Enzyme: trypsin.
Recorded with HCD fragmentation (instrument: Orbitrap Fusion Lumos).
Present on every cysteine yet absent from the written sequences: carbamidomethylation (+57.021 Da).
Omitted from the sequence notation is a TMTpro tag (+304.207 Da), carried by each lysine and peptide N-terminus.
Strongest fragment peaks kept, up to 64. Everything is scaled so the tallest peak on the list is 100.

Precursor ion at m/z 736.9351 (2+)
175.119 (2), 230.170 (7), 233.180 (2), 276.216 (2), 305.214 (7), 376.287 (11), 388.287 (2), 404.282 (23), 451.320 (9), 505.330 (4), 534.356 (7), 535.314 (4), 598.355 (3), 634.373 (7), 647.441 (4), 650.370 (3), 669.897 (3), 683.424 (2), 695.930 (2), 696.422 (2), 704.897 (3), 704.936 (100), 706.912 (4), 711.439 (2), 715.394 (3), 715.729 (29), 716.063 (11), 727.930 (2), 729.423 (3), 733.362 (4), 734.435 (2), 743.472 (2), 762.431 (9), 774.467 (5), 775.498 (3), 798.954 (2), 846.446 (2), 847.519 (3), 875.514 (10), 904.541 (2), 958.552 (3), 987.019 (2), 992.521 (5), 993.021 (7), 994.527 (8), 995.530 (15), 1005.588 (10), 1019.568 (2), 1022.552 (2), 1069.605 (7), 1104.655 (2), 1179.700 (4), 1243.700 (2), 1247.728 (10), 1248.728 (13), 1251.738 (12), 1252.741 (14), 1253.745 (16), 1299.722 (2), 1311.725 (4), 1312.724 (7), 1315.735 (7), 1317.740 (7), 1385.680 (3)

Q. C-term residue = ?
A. K, lysine.

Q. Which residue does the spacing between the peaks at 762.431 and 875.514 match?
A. The gap is 113.083, which matches leucine or isoleucine (L/I), residue mass 113.084.

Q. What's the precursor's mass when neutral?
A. M = (m/z − 1.00728) × 2 = 1471.856 Da.

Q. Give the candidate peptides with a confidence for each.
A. VTEQLM[Oxidation]K - 99%

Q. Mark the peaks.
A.
| m/z | ion |
|---|---|
| 305.214 | intact tag |
| 376.287 | a(1) |
| 404.282 | b(1) |
| 451.320 | y(1) |
| 505.330 | b(2) |
| 534.356 | y(2)-CH4SO |
| 598.355 | y(2) |
| 634.373 | b(3) |
| 647.441 | y(3)-CH4SO |
| 704.936 | prec-CH4SO(2+) |
| 711.439 | y(3) |
| 727.930 | prec-H2O(2+) |
| 734.435 | a(4) |
| 762.431 | b(4) |
| 775.498 | y(4)-CH4SO |
| 847.519 | a(5) |
| 875.514 | b(5) |
| 904.541 | y(5)-CH4SO |
| 958.552 | b(6)-CH4SO |
| 1005.588 | y(6)-CH4SO |
| 1022.552 | b(6) |